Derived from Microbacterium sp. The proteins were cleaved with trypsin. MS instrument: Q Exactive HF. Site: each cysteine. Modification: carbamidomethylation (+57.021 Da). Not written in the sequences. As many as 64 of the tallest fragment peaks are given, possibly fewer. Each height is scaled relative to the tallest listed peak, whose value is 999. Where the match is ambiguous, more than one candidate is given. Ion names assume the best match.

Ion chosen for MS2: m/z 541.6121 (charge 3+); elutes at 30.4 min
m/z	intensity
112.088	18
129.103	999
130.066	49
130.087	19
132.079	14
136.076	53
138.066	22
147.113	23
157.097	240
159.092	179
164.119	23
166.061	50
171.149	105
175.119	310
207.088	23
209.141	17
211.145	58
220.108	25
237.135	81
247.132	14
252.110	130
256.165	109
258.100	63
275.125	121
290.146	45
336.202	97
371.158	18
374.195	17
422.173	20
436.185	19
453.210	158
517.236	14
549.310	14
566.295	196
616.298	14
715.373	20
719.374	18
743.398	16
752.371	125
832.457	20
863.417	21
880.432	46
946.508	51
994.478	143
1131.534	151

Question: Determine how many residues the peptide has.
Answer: Residue count: 13.

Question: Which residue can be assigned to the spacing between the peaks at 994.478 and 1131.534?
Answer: The interval measures 137.056 and matches histidine (H), residue mass 137.059.

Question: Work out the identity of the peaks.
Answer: 175.119 y_1 | 290.146 y_2 | 453.210 y_3 | 566.295 y_4 | 752.371 y_5 | 880.432 y_6 | 994.478 y_7 | 1131.534 y_8 | 157.097 b_2 | 256.165 b_3 | 743.398 b_7 | 436.185 y_3-NH3 | 129.103 a_2 | 209.141 int(VH-CO) | 237.135 int(VH) | 247.132 int(HH-CO) | 252.110 int(HN) | 275.125 int(HH) | 336.202 int(VVH) | 374.195 int(VHH) | 112.088 imm. R-NH3 | 136.076 imm. Y | 159.092 imm. W

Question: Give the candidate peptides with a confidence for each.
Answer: GVVVHHNQWLYDR
Confidence in the match: 99%

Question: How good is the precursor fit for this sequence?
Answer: theoretical_mz=541.6111; error=+1.9 ppm.

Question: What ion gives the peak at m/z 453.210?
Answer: The identity of the m/z 453.210 peak is y_3: the last 3 residues (YDR), charge 1+.